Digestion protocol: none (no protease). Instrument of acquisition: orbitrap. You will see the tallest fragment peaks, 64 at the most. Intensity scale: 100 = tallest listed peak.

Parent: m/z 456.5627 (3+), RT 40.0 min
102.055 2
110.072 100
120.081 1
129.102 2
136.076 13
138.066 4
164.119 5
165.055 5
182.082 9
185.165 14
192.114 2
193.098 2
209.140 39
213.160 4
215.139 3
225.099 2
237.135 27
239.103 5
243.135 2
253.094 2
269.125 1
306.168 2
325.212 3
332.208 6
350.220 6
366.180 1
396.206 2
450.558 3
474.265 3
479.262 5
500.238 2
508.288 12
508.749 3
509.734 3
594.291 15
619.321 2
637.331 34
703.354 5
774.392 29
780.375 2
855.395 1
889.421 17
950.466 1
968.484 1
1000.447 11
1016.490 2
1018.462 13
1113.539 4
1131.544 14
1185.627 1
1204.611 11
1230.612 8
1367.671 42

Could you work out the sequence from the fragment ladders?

A precursor at m/z 456.5627 with charge 3+ means a neutral mass of 1366.666 Da.

The y ions, taken from the C-terminus, build up from water plus a proton (19.018):
y1 182.082: +163.064 = Y
y2 239.103: +57.021 = G
y4 508.288: +269.185 = a gap that fits L/I + R (order open)
y5 637.331: +129.043 = E
y6 774.392: +137.061 = H
y7 889.421: +115.029 = D
y8 1018.462: +129.041 = E
y9 1131.544: +113.082 = L/I
y10 1230.612: +99.068 = V
From the last y ion to the whole peptide (MH+): 137.06 = H

Starting from a proton (1.007), the b series reads from the N-terminus:
b2 237.135: +236.128 = a gap that fits H + V (order open)
b3 350.220: +113.085 = L/I
b4 479.262: +129.042 = E
b5 594.291: +115.029 = D
b? 1016.490: +422.199 = a gap that this step does not resolve
From the last b ion to the whole peptide (MH+ - H2O): 333.17 = a gap that this step does not resolve

From b 1016.490, y 508.288 and the neutral mass: 156.10 = R
From b 1016.490, y 239.103 and the neutral mass: 113.09 = L/I

The matching sequence is HVIEDHERIGY, which has a calculated mass of 1366.663 Da. Note that the steps do not separate L from I.

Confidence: confident, 99%
Labelled peaks: 102.055 is E immonium, 110.072 is H immonium, 136.076 is Y immonium, 182.082 is y1, 185.165 is internal VI-CO, 209.140 is a2, 213.160 is internal VI, 215.139 is internal IE-CO, 225.099 is internal DH-CO, 237.135 is b2, 239.103 is y2, 243.135 is internal IE, 253.094 is internal DH, 332.208 is b3-H2O, 350.220 is b3, 366.180 is b6++, 450.558 is precursor-H2O+++, 479.262 is b4, 500.238 is b8-NH3++, 508.288 is y4, 508.749 is b8++, 509.734 is y8++, 594.291 is b5, 619.321 is y5-H2O, 637.331 is y5, 774.392 is y6, 889.421 is y7, 1000.447 is y8-H2O, 1016.490 is b8, 1018.462 is y8, 1113.539 is y9-H2O, 1131.544 is y9, 1230.612 is y10, 1367.671 is precursor